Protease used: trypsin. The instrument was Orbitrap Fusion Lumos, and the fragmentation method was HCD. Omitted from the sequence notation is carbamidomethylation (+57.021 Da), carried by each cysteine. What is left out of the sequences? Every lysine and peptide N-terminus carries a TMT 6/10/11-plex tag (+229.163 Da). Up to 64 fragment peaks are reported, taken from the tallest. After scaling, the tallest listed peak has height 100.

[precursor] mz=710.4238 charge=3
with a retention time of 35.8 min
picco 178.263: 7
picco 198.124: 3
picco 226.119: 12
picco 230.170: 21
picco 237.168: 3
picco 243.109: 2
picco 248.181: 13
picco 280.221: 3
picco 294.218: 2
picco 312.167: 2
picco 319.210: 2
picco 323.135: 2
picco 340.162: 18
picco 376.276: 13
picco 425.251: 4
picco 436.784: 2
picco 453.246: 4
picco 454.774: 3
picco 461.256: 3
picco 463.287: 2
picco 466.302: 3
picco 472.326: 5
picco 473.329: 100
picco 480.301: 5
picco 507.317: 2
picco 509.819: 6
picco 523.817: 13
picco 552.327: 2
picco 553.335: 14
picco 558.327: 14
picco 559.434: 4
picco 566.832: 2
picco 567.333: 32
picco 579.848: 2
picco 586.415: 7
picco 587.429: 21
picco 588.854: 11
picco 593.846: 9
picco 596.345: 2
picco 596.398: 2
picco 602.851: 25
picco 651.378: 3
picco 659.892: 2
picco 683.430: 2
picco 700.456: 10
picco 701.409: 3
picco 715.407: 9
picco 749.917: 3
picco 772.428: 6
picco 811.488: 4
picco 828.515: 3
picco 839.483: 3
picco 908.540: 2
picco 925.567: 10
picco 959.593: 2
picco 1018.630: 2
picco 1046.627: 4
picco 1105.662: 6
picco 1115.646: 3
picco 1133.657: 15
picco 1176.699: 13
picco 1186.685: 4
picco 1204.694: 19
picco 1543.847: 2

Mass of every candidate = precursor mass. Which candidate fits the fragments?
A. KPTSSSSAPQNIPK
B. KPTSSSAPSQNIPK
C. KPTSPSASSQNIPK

Candidate A. Matching b and y ions: 23 for A, 17 for B and 13 for C.

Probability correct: 0.99
Fragment matches:
mz,ion
376.276,y1
473.329,y2
237.168,y2²⁺
586.415,y3
700.456,y4
828.515,y5
925.567,y6
463.287,y6²⁺
587.429,b1
294.218,b1²⁺
436.784,b4²⁺
959.593,b5
480.301,b5²⁺
1046.627,b6
523.817,b6²⁺
1133.657,b7
567.333,b7²⁺
1204.694,b8
602.851,b8²⁺
651.378,b9²⁺
715.407,b10²⁺
1543.847,b11
772.428,b11²⁺
683.430,y4-NH3
811.488,y5-NH3
908.540,y6-NH3
454.774,y6-NH3²⁺
1115.646,b7-H2O
558.327,b7-H2O²⁺
1186.685,b8-H2O
593.846,b8-H2O²⁺
559.434,a1
1018.630,a6
1105.662,a7
1176.699,a8
198.124,int PQ-CO
226.119,int PQ
243.109,int QN
340.162,int PQN
453.246,int PQNI
230.170,whole tag